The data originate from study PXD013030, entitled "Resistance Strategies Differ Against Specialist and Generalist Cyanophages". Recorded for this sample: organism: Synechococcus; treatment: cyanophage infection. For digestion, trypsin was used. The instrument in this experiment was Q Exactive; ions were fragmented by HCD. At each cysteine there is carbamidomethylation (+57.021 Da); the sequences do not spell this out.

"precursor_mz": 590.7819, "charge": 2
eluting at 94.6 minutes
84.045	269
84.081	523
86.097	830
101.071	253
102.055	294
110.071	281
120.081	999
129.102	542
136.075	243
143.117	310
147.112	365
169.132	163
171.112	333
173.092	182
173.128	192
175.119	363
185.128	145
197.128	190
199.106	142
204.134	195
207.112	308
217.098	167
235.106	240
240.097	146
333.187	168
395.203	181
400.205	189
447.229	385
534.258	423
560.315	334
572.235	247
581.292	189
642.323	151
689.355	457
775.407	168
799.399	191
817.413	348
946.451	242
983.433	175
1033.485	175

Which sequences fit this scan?
  FSEQEINTGR (prob. 99%)

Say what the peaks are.
175.119 is y(1), 333.187 is y(3), 447.229 is y(4), 560.315 is y(5), 689.355 is y(6), 817.413 is y(7), 946.451 is y(8), 1033.485 is y(9), 235.106 is b(2), 799.399 is y(7)-H2O, 400.205 is y(7)-H2O++, 217.098 is b(2)-H2O, 207.112 is a(2), 84.045 is Imm-E-H2O, 86.097 is Imm-L/I, 101.071 is Imm-Q, 102.055 is Imm-E, 120.081 is Imm-F

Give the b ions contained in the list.
b2.